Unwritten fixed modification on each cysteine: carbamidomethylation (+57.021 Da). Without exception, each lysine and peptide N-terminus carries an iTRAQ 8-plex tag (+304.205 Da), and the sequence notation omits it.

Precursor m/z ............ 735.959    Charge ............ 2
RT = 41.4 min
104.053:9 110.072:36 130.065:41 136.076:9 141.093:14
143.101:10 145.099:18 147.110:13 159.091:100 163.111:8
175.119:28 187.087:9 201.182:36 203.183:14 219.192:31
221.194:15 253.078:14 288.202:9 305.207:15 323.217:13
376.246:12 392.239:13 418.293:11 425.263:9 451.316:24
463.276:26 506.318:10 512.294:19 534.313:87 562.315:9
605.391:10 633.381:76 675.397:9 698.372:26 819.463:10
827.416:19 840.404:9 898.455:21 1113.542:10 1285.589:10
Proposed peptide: AGEIVVFK
Estimated probability: 0.95
Could also be: none
Chemical formula: C55[13C]14H115N15[15N]2O17 | Backbone bonds with an ion: 4 of 7 | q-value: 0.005 | Protein match: Signal peptidase complex catalytic subunit SEC11 (C7M84_004526, A0A423UAZ2) | Organism: Penaeus vannamei | Residues whose order the peaks leave open: G2-E3, V5-F7
Annotation: 376.25 b1 | 451.32 y1 | 534.31 a3 | 562.32 b3 | 675.40 b4
Looks chimeric with: SAAVWTGDNTAEWSHLR, charge 3, m/z 735.70; its peaks: 175.12 y1 | 288.20 y2 | 425.26 y3 | 512.29 y4 | 698.37 y5 | 819.46 b5 | 827.42 y6 | 898.46 y7 | 1113.54 y9 | 1285.59 y11

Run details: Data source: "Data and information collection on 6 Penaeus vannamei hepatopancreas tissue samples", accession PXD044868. The material is from Penaeus vannamei. Hepatopancreas protein extraction, iTRAQ labelling of pooled subgroups (3 per group), LC-MS/MS on a Q Exactive HF. Sample details: material: hepatopancreas; treatment: white spot syndrome virus infection; time: 12 h post infection. The peptides come from proteins digested with trypsin. Recorded on Q Exactive HF.